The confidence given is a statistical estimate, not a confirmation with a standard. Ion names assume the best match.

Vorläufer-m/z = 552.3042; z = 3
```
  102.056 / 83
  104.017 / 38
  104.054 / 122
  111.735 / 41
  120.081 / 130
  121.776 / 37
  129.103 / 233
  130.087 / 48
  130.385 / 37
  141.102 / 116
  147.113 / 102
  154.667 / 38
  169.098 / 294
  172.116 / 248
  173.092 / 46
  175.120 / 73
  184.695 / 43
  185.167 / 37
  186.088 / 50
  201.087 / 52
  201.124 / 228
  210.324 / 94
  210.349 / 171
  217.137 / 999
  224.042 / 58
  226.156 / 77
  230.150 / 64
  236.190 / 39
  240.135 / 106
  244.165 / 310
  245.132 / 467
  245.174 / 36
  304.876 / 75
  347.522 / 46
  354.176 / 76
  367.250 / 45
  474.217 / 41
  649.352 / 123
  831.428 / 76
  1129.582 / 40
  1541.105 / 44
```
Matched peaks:
147.113 → y1
244.165 → y2
831.428 → y7
1129.582 → y10
649.352 → y12++
245.132 → b2
129.103 → y1-H2O
130.087 → y1-NH3
226.156 → y2-H2O
217.137 → a2
141.102 → int(PA-CO)
169.098 → int(PA)
186.088 → int(AN)
230.150 → int(TK)
240.135 → int(PAA)
354.176 → int(PAAN)
104.054 → imm. M
Candidates: {"MIIPAANLDGWTKPK": "90%"}
Calculated mass: 1653.8912 Da
Error: -0.3 ppm
Backbone bonds with an ion: 6 of 14
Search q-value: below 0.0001
Protein match: DNA repair protein RadA (radA, P37572)
Species: Bacillus subtilis

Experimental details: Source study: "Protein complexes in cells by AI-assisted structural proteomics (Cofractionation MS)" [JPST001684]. Sample origin: Bacillus subtilis subsp. subtilis str. 168. The proteins were cleaved with trypsin. Instrument used: Q Exactive.